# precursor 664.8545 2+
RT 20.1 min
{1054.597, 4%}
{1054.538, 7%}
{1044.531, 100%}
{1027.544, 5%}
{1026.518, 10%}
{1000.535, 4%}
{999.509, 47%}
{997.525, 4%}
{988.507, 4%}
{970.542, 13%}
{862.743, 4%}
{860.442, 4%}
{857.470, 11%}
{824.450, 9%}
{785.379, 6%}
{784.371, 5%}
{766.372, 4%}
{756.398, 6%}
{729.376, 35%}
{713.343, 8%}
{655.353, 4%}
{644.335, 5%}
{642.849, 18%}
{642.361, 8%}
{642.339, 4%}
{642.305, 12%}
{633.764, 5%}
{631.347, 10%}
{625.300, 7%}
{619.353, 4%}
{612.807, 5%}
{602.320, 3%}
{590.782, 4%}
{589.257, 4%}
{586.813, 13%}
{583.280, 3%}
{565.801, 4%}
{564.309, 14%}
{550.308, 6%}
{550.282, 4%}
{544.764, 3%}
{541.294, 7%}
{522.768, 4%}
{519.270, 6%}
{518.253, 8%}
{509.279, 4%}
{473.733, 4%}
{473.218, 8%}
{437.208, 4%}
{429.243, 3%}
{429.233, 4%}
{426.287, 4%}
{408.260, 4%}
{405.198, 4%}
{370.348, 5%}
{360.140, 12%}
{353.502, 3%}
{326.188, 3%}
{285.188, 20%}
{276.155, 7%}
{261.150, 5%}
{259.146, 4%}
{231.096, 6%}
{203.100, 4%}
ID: ELVEQVIE(+57.02)GQK [35%]; alternatively anything else [65%]
Neutral mass: 1327.694 Da
Interpreted peaks: y4 518.253 | y5 631.347 | b8 997.525 | b9 1054.538

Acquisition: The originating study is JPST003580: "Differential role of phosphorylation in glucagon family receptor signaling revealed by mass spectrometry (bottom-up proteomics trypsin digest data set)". Sample: Homo sapiens. Conditions of this sample: strain: FreeStyle 293-F; material: cells; treatment: vehicle (DMSO); time: 10 min. Protein cleavage by trypsin.